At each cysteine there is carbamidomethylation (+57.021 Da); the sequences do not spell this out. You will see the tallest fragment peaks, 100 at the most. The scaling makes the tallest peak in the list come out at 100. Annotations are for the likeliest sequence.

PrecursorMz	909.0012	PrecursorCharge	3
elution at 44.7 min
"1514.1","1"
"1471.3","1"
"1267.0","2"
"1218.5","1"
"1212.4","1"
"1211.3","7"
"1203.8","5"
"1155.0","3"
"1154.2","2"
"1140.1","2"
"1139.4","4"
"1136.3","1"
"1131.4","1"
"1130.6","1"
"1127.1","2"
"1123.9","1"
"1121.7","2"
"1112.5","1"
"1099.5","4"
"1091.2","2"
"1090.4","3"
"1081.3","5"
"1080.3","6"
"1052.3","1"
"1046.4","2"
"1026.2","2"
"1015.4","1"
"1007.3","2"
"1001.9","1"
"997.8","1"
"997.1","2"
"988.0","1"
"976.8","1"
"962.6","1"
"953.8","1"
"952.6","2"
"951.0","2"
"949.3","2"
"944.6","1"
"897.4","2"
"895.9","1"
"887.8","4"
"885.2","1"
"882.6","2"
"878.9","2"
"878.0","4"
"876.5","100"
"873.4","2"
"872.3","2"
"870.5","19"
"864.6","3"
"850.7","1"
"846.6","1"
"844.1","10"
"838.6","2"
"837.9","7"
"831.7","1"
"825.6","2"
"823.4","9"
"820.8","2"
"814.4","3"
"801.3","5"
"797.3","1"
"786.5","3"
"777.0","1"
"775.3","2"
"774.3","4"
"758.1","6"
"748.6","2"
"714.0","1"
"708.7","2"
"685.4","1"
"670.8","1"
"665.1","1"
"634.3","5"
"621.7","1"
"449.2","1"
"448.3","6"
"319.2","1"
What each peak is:
448.3,y4+
449.2,y4+ 13C
634.3,y6+
786.5,b14++
801.3,y7+
814.4,y15-H2O++
820.8,b15-H3PO4++
823.4,y15++
876.5,prec-H3PO4+++
887.8,y16++
1026.2,b19-H3PO4++
1080.3,b9+
1081.3,b9+ 13C
1090.4,b20-H3PO4++
1139.4,b20++
1154.2,y10+
1155.0,b21-H3PO4++
1203.8,b21++
1211.3,b10+
1212.4,b10+ 13C
1267.0,b23-H2O++
Likeliest peptide: IHDLEDDLEMSSDAS[Phospho]DAS[Phospho]GEEGSR
Assignment confidence: 80%
Other candidates: IHDLEDDLEMSS[Phospho]DASDAS[Phospho]GEEGSR (15%)
Taxon: Mus musculus | Measured neutral mass: 2723.982 Da

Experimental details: Sample source (organism): Mus musculus. Conditions of this sample: run type: fraction series; material: testis; extract: phosphopeptides, SCX-IMAC enrichment; fraction: 9. Proteolysis was carried out with trypsin. Spectra were acquired by CID fragmentation; the instrument was LTQ Orbitrap. Low-resolution MS/MS; allow 0.5 m/z on fragment masses.